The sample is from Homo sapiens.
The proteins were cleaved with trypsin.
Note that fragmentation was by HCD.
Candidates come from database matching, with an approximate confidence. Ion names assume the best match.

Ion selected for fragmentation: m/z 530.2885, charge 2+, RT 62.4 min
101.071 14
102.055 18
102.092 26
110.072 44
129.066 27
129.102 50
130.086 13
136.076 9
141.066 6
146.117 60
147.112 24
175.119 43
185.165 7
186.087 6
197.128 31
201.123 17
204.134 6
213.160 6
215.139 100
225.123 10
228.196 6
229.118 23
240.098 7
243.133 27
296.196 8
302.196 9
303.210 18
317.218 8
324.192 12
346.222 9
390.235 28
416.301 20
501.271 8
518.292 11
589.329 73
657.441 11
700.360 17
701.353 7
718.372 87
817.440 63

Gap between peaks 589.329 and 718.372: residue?
Gap of 129.043 observed, consistent with residue mass 129.043 for glutamate (E).

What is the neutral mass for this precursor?
1058.562 Da. Working: subtract the proton mass 1.00728 from the m/z, then multiply by 2.

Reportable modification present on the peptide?
No, nothing to report.

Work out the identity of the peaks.
a2	215.139
y7	718.372
y6	589.329
y8	817.440
y1-H2O	129.102
y4	390.235
b2	243.133
y1	147.112
internal-VE	229.118
a1	102.055
y7-H2O	700.360
internal-VE-CO	201.123
imm(Q)	101.071
y1-NH3	130.086
b3-H2O	324.192
y5	518.292
b2-H2O	225.123
y5-NH3	501.271
internal-IV-CO	185.165
internal-IV	213.160

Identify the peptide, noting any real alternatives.
EIVEAQSGVK
ID confidence: 99%